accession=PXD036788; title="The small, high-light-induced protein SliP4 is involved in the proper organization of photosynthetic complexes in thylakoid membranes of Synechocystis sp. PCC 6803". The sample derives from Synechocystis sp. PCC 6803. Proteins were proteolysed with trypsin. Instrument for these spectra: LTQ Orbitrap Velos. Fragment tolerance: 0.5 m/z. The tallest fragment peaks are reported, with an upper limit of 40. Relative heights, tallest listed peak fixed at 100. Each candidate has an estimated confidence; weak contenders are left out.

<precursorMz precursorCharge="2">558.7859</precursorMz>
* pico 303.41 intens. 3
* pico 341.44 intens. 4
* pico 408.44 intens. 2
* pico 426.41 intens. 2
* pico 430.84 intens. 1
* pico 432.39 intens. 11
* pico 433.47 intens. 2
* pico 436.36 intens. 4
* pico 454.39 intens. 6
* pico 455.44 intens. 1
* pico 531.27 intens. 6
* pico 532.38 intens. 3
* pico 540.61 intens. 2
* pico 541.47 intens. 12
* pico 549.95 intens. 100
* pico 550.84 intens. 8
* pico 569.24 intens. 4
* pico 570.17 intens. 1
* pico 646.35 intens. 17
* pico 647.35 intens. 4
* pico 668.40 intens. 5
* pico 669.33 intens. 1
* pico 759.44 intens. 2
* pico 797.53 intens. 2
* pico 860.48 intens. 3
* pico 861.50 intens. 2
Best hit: QQTLDVEQR [99%]
Mods: none
Chemical formula: C45H77N15O18
Theoretical neutral mass: 1115.5571 Da
Intensity explained: 79%
Cleavages seen: 5 of 8
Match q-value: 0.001
Residues whose order the peaks leave open: E7-R9
Fragment annotation:
432.39  y3
433.47  y3 isotope
454.39  b4-NH3
455.44  b4-NH3 isotope
531.27  y4
549.95  prec-H2O²⁺
569.24  b5-NH3
570.17  b5-NH3 isotope
646.35  y5
647.35  y5 isotope
668.40  b6-NH3
669.33  b6-NH3 isotope
759.44  y6
860.48  y7
861.50  y7 isotope